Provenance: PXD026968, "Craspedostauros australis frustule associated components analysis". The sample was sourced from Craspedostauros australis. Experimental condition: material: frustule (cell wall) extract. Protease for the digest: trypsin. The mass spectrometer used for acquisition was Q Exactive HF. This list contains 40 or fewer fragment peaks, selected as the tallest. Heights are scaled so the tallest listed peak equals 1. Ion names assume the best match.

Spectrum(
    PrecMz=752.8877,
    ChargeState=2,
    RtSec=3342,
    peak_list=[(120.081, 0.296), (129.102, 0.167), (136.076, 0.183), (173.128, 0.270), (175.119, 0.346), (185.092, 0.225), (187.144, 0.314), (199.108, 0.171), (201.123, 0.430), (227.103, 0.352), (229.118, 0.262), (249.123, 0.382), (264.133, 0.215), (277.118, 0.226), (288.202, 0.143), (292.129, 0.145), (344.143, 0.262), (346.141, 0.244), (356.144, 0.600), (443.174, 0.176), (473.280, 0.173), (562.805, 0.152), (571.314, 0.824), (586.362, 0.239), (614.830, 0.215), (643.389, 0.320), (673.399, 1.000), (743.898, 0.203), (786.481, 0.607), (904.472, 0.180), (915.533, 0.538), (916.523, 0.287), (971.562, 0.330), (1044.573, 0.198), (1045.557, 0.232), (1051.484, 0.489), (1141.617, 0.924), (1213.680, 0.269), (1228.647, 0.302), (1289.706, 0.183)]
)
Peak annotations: {"175.119": "y1", "288.202": "y2", "586.362": "y5", "673.399": "y6", "786.481": "y7", "915.533": "y8", "1044.573": "y9", "1141.617": "y10", "571.314": "y10²⁺", "1228.647": "y11", "614.830": "y11²⁺", "277.118": "b2", "562.805": "y10-NH3²⁺", "346.141": "b3-H2O", "249.123": "a2", "173.128": "int IS-CO", "185.092": "int SP", "199.108": "int PE-CO", "201.123": "int IS", "227.103": "int PE", "356.144": "int PEE", "443.174": "int SPEE", "120.081": "Imm-F"}
Interpretation: EFSPEEISAQVLR
Confidence in the match: 99%
Mods: none | Monoisotopic mass: 1503.7569 Da | Explained intensity: 68% | Cleavages seen: 9 of 12 | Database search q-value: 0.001 | Protein match: Molecular chaperone DnaK (CAUS1442_LOCUS12874, A0A7S0F524) | Organism: Craspedostauros australis | Order not shown by the fragments: E1-F2, A9-V11